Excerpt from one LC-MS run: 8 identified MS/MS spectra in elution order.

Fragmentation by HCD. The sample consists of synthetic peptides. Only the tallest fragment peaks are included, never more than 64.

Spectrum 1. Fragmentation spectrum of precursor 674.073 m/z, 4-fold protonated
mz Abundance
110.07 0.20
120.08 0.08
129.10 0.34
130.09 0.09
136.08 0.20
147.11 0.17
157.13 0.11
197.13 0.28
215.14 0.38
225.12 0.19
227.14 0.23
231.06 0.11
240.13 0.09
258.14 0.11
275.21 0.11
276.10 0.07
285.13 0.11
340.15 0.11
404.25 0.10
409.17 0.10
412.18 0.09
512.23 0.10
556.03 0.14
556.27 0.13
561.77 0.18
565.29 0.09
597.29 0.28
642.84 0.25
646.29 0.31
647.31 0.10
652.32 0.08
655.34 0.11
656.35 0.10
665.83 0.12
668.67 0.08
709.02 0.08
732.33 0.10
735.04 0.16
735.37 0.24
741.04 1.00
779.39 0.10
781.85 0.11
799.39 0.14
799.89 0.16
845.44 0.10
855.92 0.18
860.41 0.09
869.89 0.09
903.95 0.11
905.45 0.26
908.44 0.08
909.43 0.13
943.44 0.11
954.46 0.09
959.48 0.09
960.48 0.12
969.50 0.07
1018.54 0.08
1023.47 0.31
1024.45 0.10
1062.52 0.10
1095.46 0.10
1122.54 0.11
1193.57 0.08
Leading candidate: ELDDPGEQVLSHAHEQEEFVKEK
Confidence: probable, 90%
Modifications: none | Cleavages seen: 9 of 22
Matched peaks: 741.04 -> y19^3+, 215.14 -> a2, 129.10 -> y1-18, 905.45 -> y15^2+, 110.07 -> H immonium, 225.12 -> b2-18, 855.92 -> y14^2+, 147.11 -> y1, 799.89 -> y13^2+ 13C, 799.39 -> y13^2+, 960.48 -> y16-18^2+, 340.15 -> b3-18, 258.14 -> y2-18, 404.25 -> y3, 1062.52 -> y18^2+, 779.39 -> y20^3+, 412.18 -> int. PGEQ, 130.09 -> y1-17, 120.08 -> F immonium, 1018.54 -> y8-18, 969.50 -> y16^2+

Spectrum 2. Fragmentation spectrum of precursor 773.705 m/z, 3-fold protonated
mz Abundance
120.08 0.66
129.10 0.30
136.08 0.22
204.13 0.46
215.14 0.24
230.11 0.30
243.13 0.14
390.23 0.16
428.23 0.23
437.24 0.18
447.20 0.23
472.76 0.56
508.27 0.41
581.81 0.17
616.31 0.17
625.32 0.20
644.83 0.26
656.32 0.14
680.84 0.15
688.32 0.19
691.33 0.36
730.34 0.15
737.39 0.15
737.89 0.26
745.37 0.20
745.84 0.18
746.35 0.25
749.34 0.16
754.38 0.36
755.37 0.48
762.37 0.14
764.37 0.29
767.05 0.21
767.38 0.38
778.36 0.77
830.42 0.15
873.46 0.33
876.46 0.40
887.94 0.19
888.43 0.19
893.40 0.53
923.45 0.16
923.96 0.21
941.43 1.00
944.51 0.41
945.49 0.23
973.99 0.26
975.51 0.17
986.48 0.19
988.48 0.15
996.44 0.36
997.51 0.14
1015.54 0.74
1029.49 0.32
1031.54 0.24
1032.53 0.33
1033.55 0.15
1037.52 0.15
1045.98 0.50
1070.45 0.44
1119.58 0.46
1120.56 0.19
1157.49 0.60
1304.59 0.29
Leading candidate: ASVKLESSAAAFSEYSDDASVGK
Confidence: probable, 90%
Modifications: none | Cleavages seen: 10 of 22
Matched peaks: 941.43 -> y9, 778.36 -> y8, 1015.54 -> b11, 120.08 -> F immonium, 1157.49 -> y11, 472.76 -> b10^2+, 204.13 -> y2, 1070.45 -> y10, 944.51 -> b10, 508.27 -> b11^2+, 691.33 -> y7, 873.46 -> b9, 129.10 -> y1-18, 230.11 -> int. SAA, 215.14 -> int. LE-28, 428.23 -> b9-18^2+, 136.08 -> Y immonium, 625.32 -> b13^2+, 437.24 -> b9^2+, 581.81 -> b12^2+, 616.31 -> b13-18^2+, 390.23 -> y4, 680.84 -> b14-18^2+, 997.51 -> b11-18, 762.37 -> b15-18^2+, 243.13 -> int. LE

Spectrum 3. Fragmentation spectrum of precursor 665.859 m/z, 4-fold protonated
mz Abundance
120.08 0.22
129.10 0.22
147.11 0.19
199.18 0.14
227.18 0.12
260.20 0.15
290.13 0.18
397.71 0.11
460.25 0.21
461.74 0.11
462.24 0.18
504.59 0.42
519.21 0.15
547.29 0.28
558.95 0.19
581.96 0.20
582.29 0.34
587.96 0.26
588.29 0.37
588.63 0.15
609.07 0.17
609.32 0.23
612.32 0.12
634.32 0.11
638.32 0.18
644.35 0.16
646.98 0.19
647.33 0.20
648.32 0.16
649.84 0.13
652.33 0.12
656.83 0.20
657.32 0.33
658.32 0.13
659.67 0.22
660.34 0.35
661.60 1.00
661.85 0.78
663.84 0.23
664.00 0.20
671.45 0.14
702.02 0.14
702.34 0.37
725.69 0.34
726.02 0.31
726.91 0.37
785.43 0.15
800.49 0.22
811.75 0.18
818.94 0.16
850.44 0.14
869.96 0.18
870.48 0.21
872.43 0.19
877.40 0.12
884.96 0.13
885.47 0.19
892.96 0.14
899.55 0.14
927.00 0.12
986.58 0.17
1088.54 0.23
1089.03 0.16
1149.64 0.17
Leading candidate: ISRWHNQGLPHGQYSVENAILIK
Confidence: secure, 99%
Modifications: none | Cleavages seen: 12 of 22
Matched peaks: 661.60 -> p-17^4+, 661.85 -> p-17^4+ 13C, 504.59 -> b13^3+, 725.69 -> b19^3+, 587.96 -> b15^3+, 663.84 -> b11^2+, 800.49 -> y7, 129.10 -> y1-18, 664.00 -> b17^3+, 558.95 -> b14^3+, 147.11 -> y1, 872.43 -> b15-18^2+, 869.96 -> y16^2+, 1149.64 -> y10, 986.58 -> y9, 260.20 -> y2, 702.02 -> b18^3+, 899.55 -> y8, 671.45 -> y6, 461.74 -> b7^2+, 397.71 -> b6^2+

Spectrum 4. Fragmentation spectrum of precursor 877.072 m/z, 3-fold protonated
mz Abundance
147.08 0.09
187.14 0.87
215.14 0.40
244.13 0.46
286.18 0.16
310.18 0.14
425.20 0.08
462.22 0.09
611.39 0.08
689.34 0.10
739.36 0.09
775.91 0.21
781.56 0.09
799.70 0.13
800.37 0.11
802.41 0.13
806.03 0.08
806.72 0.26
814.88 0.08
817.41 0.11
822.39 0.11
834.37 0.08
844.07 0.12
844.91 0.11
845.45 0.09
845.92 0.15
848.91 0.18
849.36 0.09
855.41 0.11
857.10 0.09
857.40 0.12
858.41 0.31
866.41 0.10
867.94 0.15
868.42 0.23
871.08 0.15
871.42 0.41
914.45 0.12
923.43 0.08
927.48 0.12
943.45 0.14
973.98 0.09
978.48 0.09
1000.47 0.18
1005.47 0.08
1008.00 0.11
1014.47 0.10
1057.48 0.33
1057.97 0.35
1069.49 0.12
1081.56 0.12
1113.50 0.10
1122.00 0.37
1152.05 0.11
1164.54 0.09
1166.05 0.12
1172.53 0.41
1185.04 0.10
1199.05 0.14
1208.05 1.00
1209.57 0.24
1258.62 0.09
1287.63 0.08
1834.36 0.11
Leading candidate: TLATENNTAATRNSDFPVWDDYK
Confidence: probable, 90%
Modifications: none | Cleavages seen: 10 of 22
Matched peaks: 1208.05 -> y21^2+, 187.14 -> a2, 244.13 -> int. TAA, 1172.53 -> y20^2+, 871.42 -> p-18^3+ 13C, 215.14 -> b2, 1122.00 -> y19^2+, 1057.48 -> y18^2+, 1000.47 -> y17^2+, 286.18 -> b3, 871.08 -> p-18^3+, 1199.05 -> y21-18^2+, 310.18 -> y2, 943.45 -> y16^2+, 1069.49 -> y8, 857.40 -> y14^2+, 1113.50 -> y19-17^2+, 147.08 -> y2-17^2+, 425.20 -> y3

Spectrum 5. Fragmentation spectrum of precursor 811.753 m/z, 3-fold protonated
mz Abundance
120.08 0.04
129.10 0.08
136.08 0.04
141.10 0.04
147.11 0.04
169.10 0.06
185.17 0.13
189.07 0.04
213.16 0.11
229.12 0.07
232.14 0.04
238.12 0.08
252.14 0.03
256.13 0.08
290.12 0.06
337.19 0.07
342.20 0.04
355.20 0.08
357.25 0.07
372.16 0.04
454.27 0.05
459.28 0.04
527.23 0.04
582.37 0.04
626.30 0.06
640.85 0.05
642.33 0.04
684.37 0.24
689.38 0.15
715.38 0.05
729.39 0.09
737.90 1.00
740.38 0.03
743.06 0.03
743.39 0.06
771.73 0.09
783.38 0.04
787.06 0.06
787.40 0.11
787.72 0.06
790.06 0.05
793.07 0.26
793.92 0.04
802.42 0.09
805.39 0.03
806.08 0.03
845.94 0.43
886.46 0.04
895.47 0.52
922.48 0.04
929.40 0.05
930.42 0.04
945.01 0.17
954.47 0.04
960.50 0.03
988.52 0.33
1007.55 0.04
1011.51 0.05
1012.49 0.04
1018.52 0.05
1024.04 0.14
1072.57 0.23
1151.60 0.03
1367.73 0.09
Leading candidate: MGTPASVVSEPPPWQAPIEARGR
Confidence: secure, 99%
Modifications: none | Cleavages seen: 14 of 22
Matched peaks: 737.90 -> y13^2+, 895.47 -> y16^2+, 845.94 -> y15^2+, 988.52 -> y18^2+, 684.37 -> y6-17, 1072.57 -> y20^2+, 945.01 -> y17^2+, 689.38 -> y12^2+, 1024.04 -> y19^2+, 802.42 -> y14^2+, 729.39 -> y13-17^2+, 256.13 -> int. GTP, 355.20 -> int. PASV, 238.12 -> int. GTP-18, 626.30 -> b7-18, 290.12 -> b3, 169.10 -> int. PA, 640.85 -> y11^2+, 454.27 -> int. PASVV, 715.38 -> y20^3+, 141.10 -> int. PA-28, 342.20 -> y6-18^2+, 232.14 -> y2, 189.07 -> b2, 793.92 -> y14-17^2+, 527.23 -> b6-18, 459.28 -> y4, 806.08 -> p-17^3+, 1151.60 -> y22^2+

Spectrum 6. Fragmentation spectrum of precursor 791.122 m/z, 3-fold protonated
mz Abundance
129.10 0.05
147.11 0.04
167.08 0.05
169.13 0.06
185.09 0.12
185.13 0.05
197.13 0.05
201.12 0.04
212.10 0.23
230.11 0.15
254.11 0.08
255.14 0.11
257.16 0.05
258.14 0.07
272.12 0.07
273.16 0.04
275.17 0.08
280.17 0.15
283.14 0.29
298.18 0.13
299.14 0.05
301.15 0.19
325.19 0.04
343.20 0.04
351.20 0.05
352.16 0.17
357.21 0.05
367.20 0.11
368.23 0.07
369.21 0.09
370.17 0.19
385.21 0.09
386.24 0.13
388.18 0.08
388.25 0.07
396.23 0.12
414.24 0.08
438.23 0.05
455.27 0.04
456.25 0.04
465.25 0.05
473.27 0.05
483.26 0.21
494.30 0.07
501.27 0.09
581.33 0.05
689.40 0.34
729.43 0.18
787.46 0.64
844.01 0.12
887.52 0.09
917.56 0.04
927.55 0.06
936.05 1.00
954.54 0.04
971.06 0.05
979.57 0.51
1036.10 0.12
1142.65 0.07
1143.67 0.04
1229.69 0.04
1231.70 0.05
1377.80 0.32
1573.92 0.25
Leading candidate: AGTALSPSLPVPGLRPQPPFLQK
Confidence: secure, 99%
Modifications: none | Cleavages seen: 13 of 22
Matched peaks: 936.05 -> y17^2+, 787.46 -> y14^2+, 979.57 -> y18^2+, 689.40 -> y12^2+, 1377.80 -> y12, 283.14 -> b4-18, 1573.92 -> y14, 212.10 -> b3-18, 483.26 -> b6-18, 301.15 -> b4, 729.43 -> y6, 280.17 -> int. LSP-18, 230.11 -> b3, 386.24 -> a5, 298.18 -> int. LSP, 844.01 -> y15^2+, 396.23 -> b5-18, 1036.10 -> y19^2+, 185.09 -> int. SP, 887.52 -> y16^2+, 369.21 -> int. ALSP, 501.27 -> b6, 385.21 -> int. LSPS, 275.17 -> y2, 414.24 -> b5, 254.11 -> int. SPS-18, 388.25 -> y3, 258.14 -> y2-17, 494.30 -> int. PSLPV, 272.12 -> int. SPS, 169.13 -> int. PV-28, 167.08 -> int. SP-18, 129.10 -> y1-18, 197.13 -> int. PV, 473.27 -> a6, 257.16 -> y2-18, 971.06 -> y18-17^2+, 185.13 -> int. AL, 351.20 -> int. PVPG, 954.54 -> y8, 201.12 -> int. LS, 273.16 -> a4, 343.20 -> int. GTAL, 147.11 -> y1, 455.27 -> int. PPFL

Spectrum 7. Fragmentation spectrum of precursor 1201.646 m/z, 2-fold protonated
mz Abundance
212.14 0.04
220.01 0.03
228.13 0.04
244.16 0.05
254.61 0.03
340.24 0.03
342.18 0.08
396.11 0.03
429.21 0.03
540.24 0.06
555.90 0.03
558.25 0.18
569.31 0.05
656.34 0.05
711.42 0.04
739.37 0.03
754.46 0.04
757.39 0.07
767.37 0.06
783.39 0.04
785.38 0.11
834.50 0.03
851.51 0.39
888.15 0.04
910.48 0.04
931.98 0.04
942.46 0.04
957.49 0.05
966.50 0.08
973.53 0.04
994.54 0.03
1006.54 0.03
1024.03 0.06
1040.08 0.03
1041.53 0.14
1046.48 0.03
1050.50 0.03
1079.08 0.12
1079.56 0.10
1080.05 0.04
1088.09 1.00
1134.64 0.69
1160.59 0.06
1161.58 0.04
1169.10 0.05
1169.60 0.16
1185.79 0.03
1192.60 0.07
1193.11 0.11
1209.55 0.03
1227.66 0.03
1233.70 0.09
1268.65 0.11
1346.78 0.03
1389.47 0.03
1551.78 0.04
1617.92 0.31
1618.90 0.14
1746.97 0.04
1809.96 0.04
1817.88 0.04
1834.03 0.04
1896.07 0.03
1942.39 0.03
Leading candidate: GGLPPFSEPSSLVPWPPGRSLPK
Confidence: probable, 90%
Modifications: none | Cleavages seen: 10 of 22
Matched peaks: 1088.09 -> y20^2+, 1134.64 -> y10, 851.51 -> y8, 1617.92 -> y15, 558.25 -> int. PPFSE, 1169.60 -> b12, 1079.08 -> y20-18^2+, 1268.65 -> b13, 1193.11 -> p-17^2+, 785.38 -> b8, 1079.56 -> y20-17^2+, 1233.70 -> y11, 342.18 -> int. PPF, 757.39 -> a8, 767.37 -> b8-18, 244.16 -> y2, 569.31 -> b6, 656.34 -> b7, 1080.05 -> b21^2+, 1551.78 -> b15, 754.46 -> y7, 228.13 -> b3, 1746.97 -> y16, 429.21 -> int. PPFS, 1346.78 -> y12

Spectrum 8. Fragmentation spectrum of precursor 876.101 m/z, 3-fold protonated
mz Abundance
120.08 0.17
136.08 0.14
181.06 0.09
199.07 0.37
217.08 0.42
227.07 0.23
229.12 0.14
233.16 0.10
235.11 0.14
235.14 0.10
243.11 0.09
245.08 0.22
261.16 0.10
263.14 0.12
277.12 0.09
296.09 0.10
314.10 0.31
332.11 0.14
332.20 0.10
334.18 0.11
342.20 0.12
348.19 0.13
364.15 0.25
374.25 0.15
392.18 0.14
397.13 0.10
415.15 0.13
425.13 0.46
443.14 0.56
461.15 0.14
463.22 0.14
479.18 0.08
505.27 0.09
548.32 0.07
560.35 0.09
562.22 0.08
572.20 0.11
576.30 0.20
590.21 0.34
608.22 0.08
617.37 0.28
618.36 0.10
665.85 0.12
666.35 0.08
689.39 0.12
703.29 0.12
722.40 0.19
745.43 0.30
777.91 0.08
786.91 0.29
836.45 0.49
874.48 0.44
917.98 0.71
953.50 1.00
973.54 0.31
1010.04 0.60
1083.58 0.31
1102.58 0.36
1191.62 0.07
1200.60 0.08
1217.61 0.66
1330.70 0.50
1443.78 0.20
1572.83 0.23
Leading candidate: EDSEFLAYVELLDEVEQGSVRAK
Confidence: secure, 99%
Modifications: none | Cleavages seen: 18 of 22
Matched peaks: 953.50 -> y17^2+, 917.98 -> y16^2+, 1217.61 -> y11, 1010.04 -> y18^2+, 443.14 -> b4-18, 1330.70 -> y12, 836.45 -> y15^2+, 874.48 -> y8, 217.08 -> a2, 1102.58 -> y10, 590.21 -> b5-18, 1083.58 -> y19^2+, 973.54 -> y9, 314.10 -> b3-18, 745.43 -> y7, 786.91 -> y14^2+, 617.37 -> y6, 364.15 -> int. SEF, 227.07 -> b2-18, 1572.83 -> y14, 245.08 -> b2, 1443.78 -> y13, 722.40 -> y13^2+, 120.08 -> F immonium, 374.25 -> y3, 392.18 -> int. YVE, 235.11 -> int. AY, 229.12 -> int. VE, 461.15 -> b4, 136.08 -> Y immonium, 332.11 -> b3, 463.22 -> int. AYVE, 348.19 -> int. LAY, 263.14 -> int. YV, 665.85 -> y12^2+, 342.20 -> int. VEL, 703.29 -> b6-18, 334.18 -> int. AYV, 235.14 -> int. YV-28, 233.16 -> int. FL-28, 332.20 -> int. FLA, 261.16 -> int. FL, 560.35 -> y5, 277.12 -> int. EF, 505.27 -> int. YVEL, 479.18 -> int. DSEF, 777.91 -> y14-18^2+, 608.22 -> b5, 1191.62 -> y21^2+